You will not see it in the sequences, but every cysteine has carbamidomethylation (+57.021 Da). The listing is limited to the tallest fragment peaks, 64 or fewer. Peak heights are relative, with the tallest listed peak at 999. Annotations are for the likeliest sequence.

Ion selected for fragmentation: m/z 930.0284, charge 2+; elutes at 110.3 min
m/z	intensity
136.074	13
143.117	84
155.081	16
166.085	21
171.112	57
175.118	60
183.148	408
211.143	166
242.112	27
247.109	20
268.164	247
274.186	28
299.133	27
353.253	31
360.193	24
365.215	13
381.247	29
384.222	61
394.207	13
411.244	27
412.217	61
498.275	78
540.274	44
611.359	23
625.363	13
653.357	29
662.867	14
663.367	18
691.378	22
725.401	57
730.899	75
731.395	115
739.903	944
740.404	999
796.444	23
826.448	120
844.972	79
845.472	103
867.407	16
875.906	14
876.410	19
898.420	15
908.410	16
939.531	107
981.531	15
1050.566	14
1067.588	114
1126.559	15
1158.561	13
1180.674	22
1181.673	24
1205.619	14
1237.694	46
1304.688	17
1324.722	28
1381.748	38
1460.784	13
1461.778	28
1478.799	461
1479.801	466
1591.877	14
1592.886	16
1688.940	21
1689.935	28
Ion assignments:
  175.118 y1
  274.186 y2
  411.244 y3
  498.275 y4
  611.359 y5
  725.401 y6
  826.448 y7
  939.531 y8
  1067.588 y9
  1180.674 y10
  1237.694 y11
  1324.722 y12
  662.867 y12 2+
  1381.748 y13
  691.378 y13 2+
  1478.799 y14
  739.903 y14 2+
  1591.877 y15
  796.444 y15 2+
  1688.940 y16
  844.972 y16 2+
  171.112 b2
  268.164 b3
  381.247 b4
  1050.566 y9-NH3
  1460.784 y14-H2O
  1461.778 y14-NH3
  730.899 y14-H2O 2+
  731.395 y14-NH3 2+
  143.117 a2
  353.253 a4
  155.081 internal-PG
  183.148 internal-PI-CO
  211.143 internal-PI
  242.112 internal-PGS
  299.133 internal-PGSG
  365.215 internal-PIPG
  412.217 internal-PGSGL
  540.274 internal-PGSGLQ
  663.367 y12 2+ iso1
  740.404 y14 2+ iso1
  845.472 y16 2+ iso1
  1181.673 y10 iso1
  1479.801 y14 iso1
  1592.886 y15 iso1
  1689.935 y16 iso1
Call: AVPIPGSGLQLTNISHVR
Certainty: 99%
Other candidates: -
Mods: none; Error: -0.1 ppm; Bonds covered: 16 of 17; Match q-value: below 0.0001; Measured neutral mass: 1858.042 Da

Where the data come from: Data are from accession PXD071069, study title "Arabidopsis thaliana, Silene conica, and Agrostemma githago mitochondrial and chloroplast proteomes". The sample: organism: Arabidopsis thaliana; strain: Col-0; material: purified chloroplasts from rosette leaves; time: about 9 weeks after sowing; medium: potting mix, short day (10 h light); extract: PreOmics iST lysis, S-trap tryptic digest. The peptides come from proteins digested with trypsin. Instrument used: Q Exactive HF. Fragmentation used: HCD.